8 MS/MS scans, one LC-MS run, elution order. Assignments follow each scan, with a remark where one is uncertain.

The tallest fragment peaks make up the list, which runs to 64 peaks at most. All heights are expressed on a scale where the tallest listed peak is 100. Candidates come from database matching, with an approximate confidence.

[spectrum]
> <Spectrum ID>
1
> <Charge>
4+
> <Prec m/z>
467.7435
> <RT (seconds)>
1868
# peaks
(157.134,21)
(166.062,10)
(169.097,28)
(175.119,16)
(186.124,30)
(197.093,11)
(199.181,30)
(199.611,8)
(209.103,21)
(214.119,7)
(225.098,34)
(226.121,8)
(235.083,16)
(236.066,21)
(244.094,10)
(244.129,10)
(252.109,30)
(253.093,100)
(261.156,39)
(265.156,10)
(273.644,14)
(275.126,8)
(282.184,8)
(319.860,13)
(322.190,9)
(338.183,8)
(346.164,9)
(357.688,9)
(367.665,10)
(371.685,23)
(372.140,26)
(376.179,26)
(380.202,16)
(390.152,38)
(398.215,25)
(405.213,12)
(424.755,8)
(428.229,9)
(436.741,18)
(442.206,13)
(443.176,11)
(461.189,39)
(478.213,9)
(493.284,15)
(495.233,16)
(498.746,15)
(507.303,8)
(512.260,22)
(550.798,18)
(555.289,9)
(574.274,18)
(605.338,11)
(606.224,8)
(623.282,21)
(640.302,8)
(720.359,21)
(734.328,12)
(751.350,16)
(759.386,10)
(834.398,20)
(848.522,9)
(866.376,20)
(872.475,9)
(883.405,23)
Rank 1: DHHALK(cam)LIDQQNHNK
Reliability: strong
Chemical formula: C79H126N28O25
Fragment annotation: 199.611 (y3++); 209.103 (internal HA); 225.098 (a2); 235.083 (b2-H2O); 244.094 (internal DQ); 244.129 (y2-NH3); 252.109 (internal NH); 253.093 (b2); 261.156 (y2); 275.126 (internal HH); 322.190 (internal HAL); 346.164 (internal HHA); 371.685 (b6-NH3++); 372.140 (b3-H2O); 376.179 (y6-NH3++); 380.202 (b6++); 390.152 (b3); 398.215 (y3); 428.229 (b7-NH3++); 436.741 (b7++); 442.206 (y7++); 443.176 (b4-H2O); 461.189 (b4); 493.284 (b8++); 495.233 (y4-NH3); 498.746 (y8++); 507.303 (internal HALK(cam)); 512.260 (y4); 550.798 (b9++); 555.289 (y9++); 574.274 (b5); 751.350 (y6-NH3); 759.386 (b6); 866.376 (y7-NH3); 872.475 (b7); 883.405 (y7)

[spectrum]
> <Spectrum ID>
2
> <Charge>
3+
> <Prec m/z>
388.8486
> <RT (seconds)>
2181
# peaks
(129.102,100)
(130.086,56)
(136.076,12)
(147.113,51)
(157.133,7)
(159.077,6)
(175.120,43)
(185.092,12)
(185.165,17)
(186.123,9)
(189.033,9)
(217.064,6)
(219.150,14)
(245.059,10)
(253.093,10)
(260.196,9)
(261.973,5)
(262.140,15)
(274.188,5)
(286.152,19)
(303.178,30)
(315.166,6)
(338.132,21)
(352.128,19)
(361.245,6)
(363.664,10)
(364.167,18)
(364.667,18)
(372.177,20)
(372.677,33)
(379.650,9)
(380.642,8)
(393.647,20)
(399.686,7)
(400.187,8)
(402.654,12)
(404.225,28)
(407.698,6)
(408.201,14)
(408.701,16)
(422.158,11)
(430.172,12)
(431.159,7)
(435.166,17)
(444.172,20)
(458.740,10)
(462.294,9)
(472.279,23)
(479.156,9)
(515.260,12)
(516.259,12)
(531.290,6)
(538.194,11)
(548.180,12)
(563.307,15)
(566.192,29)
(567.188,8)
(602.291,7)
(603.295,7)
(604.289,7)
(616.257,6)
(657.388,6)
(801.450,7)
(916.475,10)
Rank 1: M(ox)D(-h2o)FSSHTTLK
Reliability: moderate
Other possibilities: M(ox)DFSS(-h2o)HTTLK, very weak; M(ox)DFS(-h2o)SHTTLK, very weak
Fragment annotation for the leading candidate: 129.102 (y1-H2O); 130.086 (y1-NH3); 147.113 (y1); 217.064 (a2); 245.059 (b2); 260.196 (y2); 352.128 (b6++); 361.245 (y3); 393.647 (b7-H2O++); 402.654 (b7++); 444.172 (b8-H2O++); 462.294 (y4); 479.156 (b4); 538.194 (a5); 548.180 (b5-H2O); 566.192 (b5)

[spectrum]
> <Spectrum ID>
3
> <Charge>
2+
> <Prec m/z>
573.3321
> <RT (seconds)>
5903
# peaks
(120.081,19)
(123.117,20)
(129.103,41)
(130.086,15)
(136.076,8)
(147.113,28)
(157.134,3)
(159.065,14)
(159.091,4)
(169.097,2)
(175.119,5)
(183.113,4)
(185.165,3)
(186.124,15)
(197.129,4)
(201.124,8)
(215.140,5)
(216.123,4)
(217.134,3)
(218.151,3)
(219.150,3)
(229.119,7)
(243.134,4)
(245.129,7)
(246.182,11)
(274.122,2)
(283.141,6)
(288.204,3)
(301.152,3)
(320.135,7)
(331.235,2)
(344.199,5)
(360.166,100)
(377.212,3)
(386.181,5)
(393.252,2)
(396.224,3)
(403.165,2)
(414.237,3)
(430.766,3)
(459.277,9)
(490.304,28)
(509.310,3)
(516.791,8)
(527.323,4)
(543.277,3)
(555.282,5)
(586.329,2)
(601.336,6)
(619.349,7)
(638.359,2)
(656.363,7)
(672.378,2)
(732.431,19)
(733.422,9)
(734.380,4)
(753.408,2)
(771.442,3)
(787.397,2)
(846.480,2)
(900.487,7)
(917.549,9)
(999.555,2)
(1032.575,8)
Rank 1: LDGKLEPFVK
Reliability: very strong
Chemical formula: C54H88N12O15; Specificity: one end was not made by the enzyme
Fragment annotation: 120.081 (immonium F); 129.103 (y1-H2O); 130.086 (y1-NH3); 147.113 (y1); 186.124 (internal GK); 201.124 (a2); 215.140 (internal LE-CO); 217.134 (internal PF-CO); 229.119 (b2); 243.134 (internal LE); 245.129 (internal PF); 246.182 (y2); 301.152 (internal DGK); 344.199 (internal PFV); 377.212 (b7++); 393.252 (y3); 396.224 (b4-H2O); 414.237 (b4); 430.766 (y7++); 459.277 (y8++); 490.304 (y4); 509.310 (b5-H2O); 516.791 (y9++); 527.323 (b5); 601.336 (y5-H2O); 619.349 (y5); 638.359 (b6-H2O); 656.363 (b6); 732.431 (y6); 900.487 (b8); 917.549 (y8); 999.555 (b9); 1032.575 (y9)

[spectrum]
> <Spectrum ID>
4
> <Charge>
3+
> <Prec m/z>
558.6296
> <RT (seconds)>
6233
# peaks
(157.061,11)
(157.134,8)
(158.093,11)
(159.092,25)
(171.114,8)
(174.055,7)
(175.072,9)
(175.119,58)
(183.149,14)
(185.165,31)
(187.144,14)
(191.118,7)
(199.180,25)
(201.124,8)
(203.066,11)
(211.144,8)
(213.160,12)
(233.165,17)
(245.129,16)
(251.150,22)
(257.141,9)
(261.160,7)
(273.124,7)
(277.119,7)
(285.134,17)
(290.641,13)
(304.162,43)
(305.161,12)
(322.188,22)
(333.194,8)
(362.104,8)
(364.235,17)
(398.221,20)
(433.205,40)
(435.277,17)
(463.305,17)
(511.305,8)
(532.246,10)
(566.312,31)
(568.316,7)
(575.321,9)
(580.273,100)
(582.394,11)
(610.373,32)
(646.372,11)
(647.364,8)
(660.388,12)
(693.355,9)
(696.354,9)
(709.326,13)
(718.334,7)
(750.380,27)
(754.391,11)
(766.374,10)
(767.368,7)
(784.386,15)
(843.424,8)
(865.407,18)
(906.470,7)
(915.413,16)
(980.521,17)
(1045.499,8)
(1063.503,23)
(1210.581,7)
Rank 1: VLLHFPTDGLFEER picked at isotope +1
Reliability: very strong
Chemical formula: C78H117N19O22
Fragment annotation: 158.093 (y1-NH3); 171.114 (internal GL); 175.119 (y1); 185.165 (a2); 213.160 (b2); 233.165 (internal LF-CO); 245.129 (internal FP); 251.150 (internal LH); 257.141 (internal HF-CO); 261.160 (internal LF); 277.119 (internal FE); 285.134 (internal HF); 290.641 (y4++); 304.162 (y2); 364.235 (internal LLH); 398.221 (internal LHF); 433.205 (y3); 463.305 (b4); 511.305 (internal LLHF); 580.273 (y4); 610.373 (b5); 693.355 (y5); 750.380 (y6); 865.407 (y7); 980.521 (b9); 1045.499 (y9-H2O); 1063.503 (y9); 1210.581 (y10)

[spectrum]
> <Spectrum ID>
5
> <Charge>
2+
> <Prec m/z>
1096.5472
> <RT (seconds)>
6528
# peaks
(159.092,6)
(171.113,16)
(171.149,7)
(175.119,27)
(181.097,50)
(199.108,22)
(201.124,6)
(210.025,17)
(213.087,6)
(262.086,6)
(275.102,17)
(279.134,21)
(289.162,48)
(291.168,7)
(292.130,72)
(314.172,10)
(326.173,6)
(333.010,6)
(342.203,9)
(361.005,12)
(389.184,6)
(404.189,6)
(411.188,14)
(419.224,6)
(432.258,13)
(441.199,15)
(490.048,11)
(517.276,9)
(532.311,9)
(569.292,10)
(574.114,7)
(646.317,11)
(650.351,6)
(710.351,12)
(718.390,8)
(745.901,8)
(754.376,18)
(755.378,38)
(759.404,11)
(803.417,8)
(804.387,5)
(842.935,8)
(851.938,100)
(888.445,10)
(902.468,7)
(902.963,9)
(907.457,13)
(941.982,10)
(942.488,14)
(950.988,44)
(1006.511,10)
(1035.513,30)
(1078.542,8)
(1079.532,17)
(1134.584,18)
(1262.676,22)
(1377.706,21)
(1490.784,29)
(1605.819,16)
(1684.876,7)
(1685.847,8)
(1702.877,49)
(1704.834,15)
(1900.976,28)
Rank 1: YQPTPN(deam)IDKVFEIEIDGGR
Reliability: very strong
Chemical formula: C98H150N24O33
Fragment annotation: 171.113 (internal PT-CO); 175.119 (y1); 181.097 (internal PT-H2O); 199.108 (internal PT); 213.087 (internal PN(deam)); 275.102 (b2-NH3); 289.162 (y3); 292.130 (b2); 326.173 (internal PN(deam)I); 389.184 (b3); 404.189 (y4); 411.188 (internal PTPN(deam)); 441.199 (internal PN(deam)ID); 517.276 (y5); 569.292 (internal PN(deam)IDK); 646.317 (y6); 745.901 (y13++); 759.404 (y7); 803.417 (y14++); 842.935 (y15-H2O++); 851.938 (y15++); 888.445 (y8); 902.468 (y16++); 902.963 (y16++ isotope); 941.982 (y17-H2O++); 942.488 (y17-H2O++ isotope); 950.988 (y17++); 1006.511 (y18-NH3++); 1035.513 (y9); 1134.584 (y10); 1262.676 (y11); 1377.706 (y12); 1490.784 (y13); 1605.819 (y14); 1684.876 (y15-H2O); 1685.847 (y15-NH3); 1702.877 (y15); 1900.976 (y17)

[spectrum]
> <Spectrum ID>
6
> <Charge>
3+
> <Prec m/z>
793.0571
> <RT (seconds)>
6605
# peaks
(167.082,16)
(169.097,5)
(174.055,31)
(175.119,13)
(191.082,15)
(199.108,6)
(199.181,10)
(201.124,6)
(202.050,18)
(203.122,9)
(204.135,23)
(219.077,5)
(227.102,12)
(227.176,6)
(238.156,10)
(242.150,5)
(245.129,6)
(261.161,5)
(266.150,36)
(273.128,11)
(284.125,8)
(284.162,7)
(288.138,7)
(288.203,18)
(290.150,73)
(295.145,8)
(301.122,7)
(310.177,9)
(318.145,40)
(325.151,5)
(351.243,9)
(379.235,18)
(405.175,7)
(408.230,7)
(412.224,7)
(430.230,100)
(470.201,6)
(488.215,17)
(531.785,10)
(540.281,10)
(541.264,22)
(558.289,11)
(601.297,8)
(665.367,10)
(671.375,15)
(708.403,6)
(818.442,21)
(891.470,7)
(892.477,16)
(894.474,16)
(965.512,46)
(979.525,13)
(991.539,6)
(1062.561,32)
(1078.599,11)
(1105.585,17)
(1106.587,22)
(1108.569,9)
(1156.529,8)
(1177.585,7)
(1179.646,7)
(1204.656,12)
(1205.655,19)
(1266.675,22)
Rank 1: VMGLLEDGPEN(deam)LESNINQLYK
Reliability: moderate
Fragment annotation: 203.122 (a2); 288.138 (b3); 310.177 (y2); 665.367 (y5); 979.525 (y8); 1108.569 (y9); 1156.529 (b11)

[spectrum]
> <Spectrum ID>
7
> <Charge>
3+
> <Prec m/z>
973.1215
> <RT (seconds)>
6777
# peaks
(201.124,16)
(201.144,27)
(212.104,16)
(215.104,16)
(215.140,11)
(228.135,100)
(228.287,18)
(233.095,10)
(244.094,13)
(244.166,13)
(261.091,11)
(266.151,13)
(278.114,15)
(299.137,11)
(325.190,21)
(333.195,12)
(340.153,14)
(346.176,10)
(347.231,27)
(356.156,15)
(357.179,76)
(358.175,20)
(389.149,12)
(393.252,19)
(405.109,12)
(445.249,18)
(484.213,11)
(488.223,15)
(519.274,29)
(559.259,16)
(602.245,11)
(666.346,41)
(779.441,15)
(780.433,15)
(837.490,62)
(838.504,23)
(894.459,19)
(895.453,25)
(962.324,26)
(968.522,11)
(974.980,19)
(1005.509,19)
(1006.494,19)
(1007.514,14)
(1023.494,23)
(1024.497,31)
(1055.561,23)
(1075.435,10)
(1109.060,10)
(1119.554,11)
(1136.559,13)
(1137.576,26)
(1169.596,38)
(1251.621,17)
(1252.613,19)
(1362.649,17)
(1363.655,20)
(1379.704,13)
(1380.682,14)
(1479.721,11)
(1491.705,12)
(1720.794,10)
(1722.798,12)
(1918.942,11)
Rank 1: NIEMASGPNSPVQTEQ(-nh3)DIEDIFGDSLK
Reliability: weak
Other possibilities: NIEMASGPN(-nh3)SPVQTEQDIEDIFGDSLK, very weak; NIEMASGPNSPVQ(-nh3)TEQDIEDIFGDSLK, very weak
Fragment annotation for the leading candidate: 228.135 (b2); 299.137 (internal PNS); 325.190 (internal PVQ); 340.153 (b3-NH3); 347.231 (y3); 356.156 (internal SGPN); 357.179 (b3); 488.223 (b4); 519.274 (y5); 559.259 (b5); 666.346 (y6); 779.441 (y7); 894.459 (y8); 1005.509 (y9-H2O); 1006.494 (y9-NH3); 1023.494 (y9); 1119.554 (y10-NH3); 1136.559 (y21++); 1251.621 (y11); 1362.649 (y12); 1363.655 (y12 isotope); 1491.705 (y13); 1720.794 (y15)

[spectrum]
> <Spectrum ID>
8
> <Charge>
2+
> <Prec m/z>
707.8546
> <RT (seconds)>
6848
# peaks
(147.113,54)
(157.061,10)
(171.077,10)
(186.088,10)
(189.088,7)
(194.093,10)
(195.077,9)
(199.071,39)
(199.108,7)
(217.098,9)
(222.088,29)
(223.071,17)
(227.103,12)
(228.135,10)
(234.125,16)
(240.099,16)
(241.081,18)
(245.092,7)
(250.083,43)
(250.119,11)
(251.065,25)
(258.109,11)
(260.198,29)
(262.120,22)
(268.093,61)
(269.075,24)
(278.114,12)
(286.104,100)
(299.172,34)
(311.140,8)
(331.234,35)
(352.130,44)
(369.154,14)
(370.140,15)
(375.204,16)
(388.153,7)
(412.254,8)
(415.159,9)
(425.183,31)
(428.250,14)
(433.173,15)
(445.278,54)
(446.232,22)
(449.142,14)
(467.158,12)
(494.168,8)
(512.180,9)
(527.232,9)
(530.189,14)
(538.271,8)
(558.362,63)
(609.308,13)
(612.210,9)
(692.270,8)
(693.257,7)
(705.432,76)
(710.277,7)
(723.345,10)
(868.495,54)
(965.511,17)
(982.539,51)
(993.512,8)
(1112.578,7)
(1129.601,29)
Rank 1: (ac)-ENFNYFLNALK
Reliability: moderate
Fragment annotation: 147.113 (y1); 186.088 (internal NA); 228.135 (internal LN); 234.125 (internal NF-CO); 250.119 (internal NY-CO); 258.109 (a2); 260.198 (y2); 262.120 (internal NF); 268.093 (b2-H2O); 269.075 (b2-NH3); 278.114 (internal NY); 286.104 (b2); 299.172 (internal LNA); 311.140 (internal YF); 331.234 (y3); 375.204 (internal FLN); 412.254 (internal LNAL); 415.159 (b3-H2O); 425.183 (internal FNY); 428.250 (y4-NH3); 433.173 (b3); 445.278 (y4); 530.189 (b4-NH3); 538.271 (internal NYFL); 558.362 (y5); 692.270 (b5-H2O); 693.257 (b5-NH3); 705.432 (y6); 710.277 (b5); 868.495 (y7); 965.511 (y8-NH3); 982.539 (y8); 1112.578 (y9-NH3); 1129.601 (y9)

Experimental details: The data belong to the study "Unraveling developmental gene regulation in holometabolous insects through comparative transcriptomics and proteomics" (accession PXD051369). The sample derives from Bombyx mori. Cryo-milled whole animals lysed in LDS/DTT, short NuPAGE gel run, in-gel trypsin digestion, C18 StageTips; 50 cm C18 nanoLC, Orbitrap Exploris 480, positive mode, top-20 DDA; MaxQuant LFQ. Sample conditions: material: whole animal; time: egg, freshly laid (white); stage: egg. Digested with trypsin. Fragmentation: HCD; instrument: Orbitrap Exploris 480.